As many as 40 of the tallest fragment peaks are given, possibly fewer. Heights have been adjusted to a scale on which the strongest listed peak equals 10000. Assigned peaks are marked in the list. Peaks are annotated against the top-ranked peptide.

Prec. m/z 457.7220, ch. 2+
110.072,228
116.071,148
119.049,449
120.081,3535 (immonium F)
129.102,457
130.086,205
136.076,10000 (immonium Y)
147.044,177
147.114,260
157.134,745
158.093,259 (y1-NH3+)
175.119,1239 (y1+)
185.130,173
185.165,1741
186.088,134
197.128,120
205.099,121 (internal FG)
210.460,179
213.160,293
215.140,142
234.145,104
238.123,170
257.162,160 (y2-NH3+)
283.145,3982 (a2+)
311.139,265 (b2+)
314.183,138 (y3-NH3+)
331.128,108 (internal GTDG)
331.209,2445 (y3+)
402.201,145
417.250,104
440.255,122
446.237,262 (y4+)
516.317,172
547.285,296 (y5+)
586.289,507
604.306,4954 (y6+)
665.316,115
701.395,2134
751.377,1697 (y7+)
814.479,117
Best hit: YFGTDGVR, probability 99%
PTMs: none; Chemical formula: C41H59N11O13; Monoisotopic mass: 913.4294 Da; Precursor mass error: +0.1 ppm; Intensity explained: 76%; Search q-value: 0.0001; Protein: Phosphoglucosamine mutase (glmM, O34824); Observed mass: 913.429 Da

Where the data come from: The sample was obtained from Bacillus subtilis subsp. subtilis str. 168. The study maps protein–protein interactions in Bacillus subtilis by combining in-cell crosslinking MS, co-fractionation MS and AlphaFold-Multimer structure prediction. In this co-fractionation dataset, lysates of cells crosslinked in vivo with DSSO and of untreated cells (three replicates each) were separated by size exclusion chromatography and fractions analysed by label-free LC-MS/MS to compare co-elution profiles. Experimental condition: strain: 168. Proteolytic enzyme: trypsin. MS/MS acquired on Q Exactive.